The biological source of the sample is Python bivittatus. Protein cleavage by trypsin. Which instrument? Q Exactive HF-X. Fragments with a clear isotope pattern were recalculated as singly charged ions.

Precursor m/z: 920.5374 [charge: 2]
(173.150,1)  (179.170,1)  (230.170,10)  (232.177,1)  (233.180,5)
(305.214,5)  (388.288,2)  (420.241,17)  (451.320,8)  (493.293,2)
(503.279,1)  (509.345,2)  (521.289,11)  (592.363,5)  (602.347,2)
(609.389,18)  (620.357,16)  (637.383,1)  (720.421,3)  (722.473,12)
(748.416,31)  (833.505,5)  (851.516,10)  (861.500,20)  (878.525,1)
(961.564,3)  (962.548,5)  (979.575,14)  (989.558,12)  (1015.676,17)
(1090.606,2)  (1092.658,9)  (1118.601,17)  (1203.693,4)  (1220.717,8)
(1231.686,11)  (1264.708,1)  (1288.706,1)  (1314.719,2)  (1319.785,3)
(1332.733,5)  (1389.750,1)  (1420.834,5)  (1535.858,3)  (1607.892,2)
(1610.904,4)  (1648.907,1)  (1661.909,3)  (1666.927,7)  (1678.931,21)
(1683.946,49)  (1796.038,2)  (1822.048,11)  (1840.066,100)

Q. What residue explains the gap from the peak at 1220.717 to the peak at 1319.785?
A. The gap amounts to 99.068; the matching residue is valine (V) at residue mass 99.068.

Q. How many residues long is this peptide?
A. Number of residues: 11.

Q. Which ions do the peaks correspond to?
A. y1 (451.320), y3 (609.389), y4 (722.473), y5 (851.516), y6 (979.575), y7 (1092.658), y8 (1220.717), y9 (1319.785), y10 (1420.834), b1 (420.241), b2 (521.289), b3 (620.357), b4 (748.416), b5 (861.500), b6 (989.558), b7 (1118.601), b8 (1231.686), b9 (1332.733), b10 (1389.750), y5-H2O (833.505), y6-H2O (961.564), y6-NH3 (962.548), y8-NH3 (1203.693), b2-H2O (503.279), b3-H2O (602.347), b9-H2O (1314.719), a2 (493.293), a3 (592.363), a4 (720.421), a7 (1090.606), precursor (1840.066), whole tag (305.214)

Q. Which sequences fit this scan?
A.
* [TMTpro]-DTVQIQELTGK[TMTpro]: 99%

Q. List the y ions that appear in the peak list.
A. y1, y3, y4, y5, y6, y7, y8, y9 and y10.

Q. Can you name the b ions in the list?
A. b1, b2, b3, b4, b5, b6, b7, b8, b9 and b10.